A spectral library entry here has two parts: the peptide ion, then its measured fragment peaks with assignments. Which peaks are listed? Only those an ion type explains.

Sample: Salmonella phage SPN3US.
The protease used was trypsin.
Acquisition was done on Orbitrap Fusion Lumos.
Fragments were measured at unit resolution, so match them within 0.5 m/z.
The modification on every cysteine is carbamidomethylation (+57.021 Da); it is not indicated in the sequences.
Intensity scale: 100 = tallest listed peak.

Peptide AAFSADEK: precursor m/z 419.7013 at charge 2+
115.20 ... 63.6 <a2>,
120.15 ... 100.0 <imm(F)>,
129.15 ... 24.9 <y1-18>,
143.13 ... 34.3 <b2>,
147.13 ... 18.3 <y1>,
258.17 ... 32.5 <y2-18>,
262.16 ... 6.0 <a3>,
276.20 ... 51.0 <y2>,
391.19 ... 20.3 <y3>,
462.25 ... 23.8 <y4>,
531.30 ... 5.5 <y5-18>,
549.26 ... 72.7 <y5>,
550.25 ... 6.7 <y5 M+1>,
678.31 ... 5.8 <y6-18>,
696.31 ... 45.9 <y6>,
767.41 ... 10.9 <y7>
Certainty: confident

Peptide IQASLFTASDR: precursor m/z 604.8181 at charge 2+
175.18 ... 12.6 <y1>,
214.27 ... 3.9 <a2>,
225.20 ... 20.1 <b2-17>,
242.21 ... 46.8 <b2>,
313.24 ... 12.3 <b3>,
377.22 ... 4.4 <y3>,
382.27 ... 6.6 <b4-18>,
400.27 ... 5.2 <b4>,
448.28 ... 8.3 <y4>,
539.39 ... 17.7 <y10-18(2+)>,
549.34 ... 19.8 <y5>,
696.36 ... 35.4 <y6>,
804.43 ... 5.1 <a8>,
809.47 ... 13.9 <y7>,
896.46 ... 34.1 <y8>,
897.38 ... 4.3 <y8 M+1>,
949.45 ... 5.0 <y9-18>,
967.48 ... 100.0 <y9>,
968.49 ... 11.7 <y9 M+1>,
1078.50 ... 7.0 <y10-17>,
1095.49 ... 4.6 <y10>
Certainty: confident

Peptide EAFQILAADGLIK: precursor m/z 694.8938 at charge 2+
120.15 ... 100.0 <imm(F)>,
129.11 ... 36.7 <y1-18>,
147.17 ... 31.9 <y1>,
173.15 ... 29.6 <a2>,
183.12 ... 29.4 <b2-18>,
201.14 ... 52.3 <b2>,
242.17 ... 19.9 <y2-18>,
260.17 ... 28.0 <y2>,
330.15 ... 22.4 <b3-18>,
344.18 ... 15.7 <y7(2+)>,
373.25 ... 17.0 <y3>,
430.27 ... 38.2 <y4>,
458.17 ... 20.9 <b4-18>,
476.21 ... 20.5 <b4>,
545.31 ... 18.9 <y5>,
616.31 ... 27.3 <y6>,
687.39 ... 50.4 <y7>,
800.44 ... 67.4 <y8>,
827.37 ... 17.3 <b8-17>,
913.52 ... 39.8 <y9>
Certainty: confident